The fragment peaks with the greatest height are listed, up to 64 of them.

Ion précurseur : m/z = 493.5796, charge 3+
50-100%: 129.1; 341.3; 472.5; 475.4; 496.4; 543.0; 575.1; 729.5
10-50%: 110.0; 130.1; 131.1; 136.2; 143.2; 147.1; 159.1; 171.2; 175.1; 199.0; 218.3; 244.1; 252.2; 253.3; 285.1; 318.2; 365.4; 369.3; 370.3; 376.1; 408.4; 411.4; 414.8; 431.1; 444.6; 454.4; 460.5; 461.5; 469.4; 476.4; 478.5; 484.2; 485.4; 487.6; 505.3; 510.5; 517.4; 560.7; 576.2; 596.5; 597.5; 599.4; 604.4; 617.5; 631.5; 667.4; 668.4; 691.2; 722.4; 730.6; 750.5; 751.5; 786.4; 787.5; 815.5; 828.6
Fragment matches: 147.1 = y_1 | 218.3 = y_2 | 460.5 = y_4 | 597.5 = y_5 | 285.1 = b_2 | 143.2 = b_2++ | 505.3 = b_4 | 253.3 = b_4++ | 604.4 = b_5 | 751.5 = b_6 | 510.5 = b_8++ | 575.1 = b_9++ | 631.5 = b_10++ | 129.1 = a_1 or y_1-H2O | 110.0 = imm. H | 136.2 = imm. Y
First choice: RQYGVM[Oxidation]MHEIAK [0.90] or RQYGVMM[Oxidation]HEIAK [0.05]
These differ only in where the modification sits.
PTMs: oxidation on M6
Molecular formula: C63H103N19O18S2
Theoretical neutral mass: 1477.7170 Da
Error: -0.0 ppm
Explained intensity: 29%
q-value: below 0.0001
Source protein: Uncharacterized protein (TGME49_222350, S8GJP0)
Observed mass: 1477.717 Da
Order taken from the database: R1-Q2, Y3-G4

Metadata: Derived from Toxoplasma gondii. Protein cleavage by trypsin. Data acquired on Orbitrap Eclipse. Fragment tolerance: 0.5 m/z.